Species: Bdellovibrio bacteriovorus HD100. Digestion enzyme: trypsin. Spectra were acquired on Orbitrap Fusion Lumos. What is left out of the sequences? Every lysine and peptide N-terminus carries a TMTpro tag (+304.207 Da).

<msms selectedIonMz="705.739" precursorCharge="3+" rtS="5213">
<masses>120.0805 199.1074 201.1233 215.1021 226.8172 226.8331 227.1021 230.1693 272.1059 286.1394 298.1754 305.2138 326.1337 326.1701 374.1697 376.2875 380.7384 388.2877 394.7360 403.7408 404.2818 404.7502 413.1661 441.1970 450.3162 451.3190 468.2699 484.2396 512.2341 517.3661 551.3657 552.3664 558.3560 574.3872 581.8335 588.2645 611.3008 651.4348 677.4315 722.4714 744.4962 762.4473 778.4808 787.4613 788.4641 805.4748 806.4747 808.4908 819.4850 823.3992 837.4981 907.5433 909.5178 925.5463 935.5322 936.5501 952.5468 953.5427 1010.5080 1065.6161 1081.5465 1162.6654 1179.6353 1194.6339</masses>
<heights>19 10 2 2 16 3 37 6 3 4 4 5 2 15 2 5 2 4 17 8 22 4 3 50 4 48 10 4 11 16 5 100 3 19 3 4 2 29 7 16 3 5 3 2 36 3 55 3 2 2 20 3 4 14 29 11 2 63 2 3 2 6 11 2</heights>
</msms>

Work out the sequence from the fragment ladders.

With a charge of 3+, the precursor at m/z 705.739 amounts to 2114.195 Da as a neutral molecule.

y series, reading in from the C-terminus, initial value water plus a proton (19.018):
y1 451.3190: +432.3012 = K(+304.21)
y2 552.3664: +101.0474 = T
y3 651.4348: +99.0684 = V
y4 722.4714: +71.0366 = A
y5 837.4981: +115.0267 = D
y7 1065.6161: +228.1180 = maybe D + L/I, or E + V; order not shown
y8 1162.6654: +97.0493 = P
Remaining mass between the last y ion and MH+: 952.54 = a stretch of undetermined residues

From the N-terminus, the b series, with one proton (1.007) as its origin:
b1 404.2818: +403.2745 = V with the terminal +304.21
b2 517.3661: +113.0843 = L/I
b3 574.3872: +57.0211 = G
b5 806.4747: +232.0875 = maybe M + T; order not shown
b6 953.5427: +147.0680 = F
b8 1179.6353: +226.0926 = maybe E + P; order not shown

Joining the ladders at b 1179.6353 and y 1065.6161: 129.04 = E
Joining the ladders at b 1179.6353 and y 837.4981: 99.08 = V

That gives VLG[232.0875 Da]FPEVDAVTK; these steps do not settle the rest. Leu and Ile weigh the same, so both are written L.

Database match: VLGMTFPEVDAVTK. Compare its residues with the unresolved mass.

232.0875: MT, 232.088 by calculation
The peptide's calculated mass is 2114.194 Da.

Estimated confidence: confident, 99%
Fragment matches:
| m/z | ion |
|---|---|
| 120.0805 | imm. F |
| 199.1074 | internal PE-28 |
| 201.1233 | internal VT |
| 215.1021 | internal VD |
| 227.1021 | internal PE |
| 286.1394 | internal VDA |
| 305.2138 | whole tag |
| 326.1701 | internal PEV |
| 374.1697 | internal FPE |
| 376.2875 | a1 |
| 404.2818 | b1 |
| 441.1970 | internal PEVD |
| 451.3190 | y1 |
| 512.2341 | internal PEVDA |
| 517.3661 | b2 |
| 552.3664 | y2 |
| 574.3872 | b3 |
| 581.8335 | y8^2+ |
| 611.3008 | internal PEVDAV |
| 651.4348 | y3 |
| 722.4714 | y4 |
| 778.4808 | a5 |
| 788.4641 | b5-18 |
| 806.4747 | b5 |
| 819.4850 | y5-18 |
| 837.4981 | y5 |
| 925.5463 | a6 |
| 935.5322 | b6-18 |
| 953.5427 | b6 |
| 1065.6161 | y7 |
| 1162.6654 | y8 |
| 1179.6353 | b8 |
Another precursor seems to contribute: FSLEGGDALIPM[+15.9949]LK (3+, m/z 705.74): y4 808.4908, b7 1010.5080, b8 1081.5465, b9 1194.6339